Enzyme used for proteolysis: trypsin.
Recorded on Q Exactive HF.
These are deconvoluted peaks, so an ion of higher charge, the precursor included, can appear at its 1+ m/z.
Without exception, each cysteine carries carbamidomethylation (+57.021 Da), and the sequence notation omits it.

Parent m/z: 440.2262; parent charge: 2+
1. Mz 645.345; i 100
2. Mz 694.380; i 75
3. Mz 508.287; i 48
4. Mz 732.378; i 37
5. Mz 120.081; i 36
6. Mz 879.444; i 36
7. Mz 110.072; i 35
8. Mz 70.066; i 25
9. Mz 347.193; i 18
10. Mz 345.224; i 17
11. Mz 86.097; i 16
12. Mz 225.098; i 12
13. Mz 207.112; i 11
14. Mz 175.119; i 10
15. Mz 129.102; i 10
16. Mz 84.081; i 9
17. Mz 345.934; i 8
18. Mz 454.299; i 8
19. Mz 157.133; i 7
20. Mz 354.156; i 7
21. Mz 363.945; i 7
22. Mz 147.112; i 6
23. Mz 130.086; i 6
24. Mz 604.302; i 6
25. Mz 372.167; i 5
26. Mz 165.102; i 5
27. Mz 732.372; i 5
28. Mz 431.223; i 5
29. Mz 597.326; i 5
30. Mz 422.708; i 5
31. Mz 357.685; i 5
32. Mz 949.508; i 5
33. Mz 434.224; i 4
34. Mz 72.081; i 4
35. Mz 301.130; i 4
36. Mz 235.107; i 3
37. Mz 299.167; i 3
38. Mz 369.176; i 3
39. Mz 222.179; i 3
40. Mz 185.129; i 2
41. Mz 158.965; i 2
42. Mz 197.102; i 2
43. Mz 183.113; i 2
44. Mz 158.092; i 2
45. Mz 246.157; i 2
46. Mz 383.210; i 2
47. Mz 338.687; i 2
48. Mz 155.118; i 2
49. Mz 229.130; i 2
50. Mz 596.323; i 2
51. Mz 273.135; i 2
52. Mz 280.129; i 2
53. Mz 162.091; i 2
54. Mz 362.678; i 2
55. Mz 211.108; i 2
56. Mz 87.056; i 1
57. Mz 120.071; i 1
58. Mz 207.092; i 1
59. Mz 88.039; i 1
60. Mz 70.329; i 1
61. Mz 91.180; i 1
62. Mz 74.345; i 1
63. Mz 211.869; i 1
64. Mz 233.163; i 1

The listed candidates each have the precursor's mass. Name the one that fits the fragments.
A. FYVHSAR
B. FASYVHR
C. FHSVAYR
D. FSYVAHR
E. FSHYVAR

E = FSHYVAR.

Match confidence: almost certain, 99%
Ion assignments: [(72.081, "imm. V"), (110.072, "imm. H"), (120.081, "imm. F"), (158.092, "y1-NH3"), (175.119, "y1"), (197.102, "SH-CO internal"), (207.112, "a2"), (225.098, "SH internal"), (229.130, "y2-NH3"), (235.107, "b2"), (246.157, "y2"), (273.135, "HY-CO internal"), (301.130, "HY internal"), (345.224, "y3"), (354.156, "b3-H2O"), (357.685, "y6-H2O++"), (372.167, "b3"), (431.223, "parent-H2O++"), (508.287, "y4"), (645.345, "y5"), (732.378, "y6"), (879.444, "parent")]